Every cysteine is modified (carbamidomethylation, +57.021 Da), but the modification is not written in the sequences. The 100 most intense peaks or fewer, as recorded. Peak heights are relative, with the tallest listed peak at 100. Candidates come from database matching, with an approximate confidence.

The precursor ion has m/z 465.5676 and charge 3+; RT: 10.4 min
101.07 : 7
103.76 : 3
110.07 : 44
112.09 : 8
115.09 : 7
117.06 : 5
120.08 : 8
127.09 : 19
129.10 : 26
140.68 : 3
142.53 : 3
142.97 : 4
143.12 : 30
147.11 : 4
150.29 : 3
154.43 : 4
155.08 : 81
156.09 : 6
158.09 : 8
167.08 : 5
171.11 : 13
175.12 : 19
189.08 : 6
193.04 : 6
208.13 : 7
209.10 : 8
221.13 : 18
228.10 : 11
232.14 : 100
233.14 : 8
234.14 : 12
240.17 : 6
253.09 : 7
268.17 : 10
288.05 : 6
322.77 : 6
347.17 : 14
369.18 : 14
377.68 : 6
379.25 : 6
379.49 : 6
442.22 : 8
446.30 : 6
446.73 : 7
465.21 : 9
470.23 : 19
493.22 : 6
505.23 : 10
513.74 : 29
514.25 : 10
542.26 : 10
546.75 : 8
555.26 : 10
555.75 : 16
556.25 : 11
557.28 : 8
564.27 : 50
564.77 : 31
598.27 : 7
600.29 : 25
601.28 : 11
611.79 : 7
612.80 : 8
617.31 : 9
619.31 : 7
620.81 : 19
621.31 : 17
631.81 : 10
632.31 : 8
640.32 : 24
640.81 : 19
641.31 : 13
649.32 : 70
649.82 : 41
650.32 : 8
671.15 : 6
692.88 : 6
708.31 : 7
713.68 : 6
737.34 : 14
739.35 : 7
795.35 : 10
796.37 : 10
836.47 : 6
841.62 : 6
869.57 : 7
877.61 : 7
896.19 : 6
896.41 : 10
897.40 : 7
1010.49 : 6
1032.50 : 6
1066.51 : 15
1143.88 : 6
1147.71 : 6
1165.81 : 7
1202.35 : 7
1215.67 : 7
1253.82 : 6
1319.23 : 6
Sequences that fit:
1) PGLTSGQHGGRDGR [confident]
Molecular formula: C55H91N23O20 | Calculated mass: 1393.6811 Da | Error: -0.1 ppm | Intensity explained: 64% | Measured neutral mass: 1393.681 Da | Residues the ladder does not order: G6-Q7, G9-R11
Annotated peaks:
  101.07 immonium Q
  110.07 immonium H
  112.09 immonium R-NH3
  127.09 a2
  143.12 int GL-CO
  155.08 b2
  156.09 b2 M+1
  158.09 y1-NH3
  171.11 int GL
  175.12 y1
  232.14 y2
  233.14 y2 M+1
  240.17 a3
  268.17 b3
  347.17 y3
  369.18 y7-NH3^2
  377.68 y7^2
  470.23 y9^2
  505.23 y10-NH3^2
  513.74 y10^2
  514.25 y10^2 M+1
  555.26 y11-H2O^2
  555.75 y11-NH3^2
  556.25 y11-NH3^2 M+1
  564.27 y11^2
  564.77 y11^2 M+1
  600.29 y6-NH3
  617.31 y6
  620.81 y12^2
  621.31 y12^2 M+1
  640.32 y13-H2O^2
  640.81 y13-NH3^2
  641.31 y13-NH3^2 M+1
  649.32 y13^2
  649.82 y13^2 M+1
  650.32 y13^2 M+2
  737.34 y7-NH3

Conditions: Sample conditions: run type: standard. Peptide fragmentation: HCD. No biological sample was used; the peptides were synthesised.